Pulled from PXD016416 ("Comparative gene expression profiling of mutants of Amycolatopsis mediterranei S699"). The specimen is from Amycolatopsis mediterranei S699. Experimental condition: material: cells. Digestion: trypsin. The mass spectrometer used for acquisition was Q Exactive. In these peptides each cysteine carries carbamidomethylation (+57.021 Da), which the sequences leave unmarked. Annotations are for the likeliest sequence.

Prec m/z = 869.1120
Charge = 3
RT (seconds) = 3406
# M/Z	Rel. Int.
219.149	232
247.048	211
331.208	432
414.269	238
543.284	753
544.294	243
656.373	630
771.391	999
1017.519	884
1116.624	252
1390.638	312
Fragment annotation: 331.208: y3 | 543.284: y5 | 656.373: y6 | 771.391: y7 | 1017.519: y9 | 1116.624: y10 | 1390.638: b13
Peptide candidates:
1. VGITEYAQDQLGDVVFVDLPDVGR: fairly confident, 90%
Modified residues: none
Chemical formula: C116H181N29O39
Monoisotopic mass: 2604.3071 Da
Intensity explained: 82%
Source protein: Glycine cleavage system H protein (gcvH, A0A9R0UAE3)
Residues: 27-50
Organism: Amycolatopsis mediterranei
Observed mass: 2604.314 Da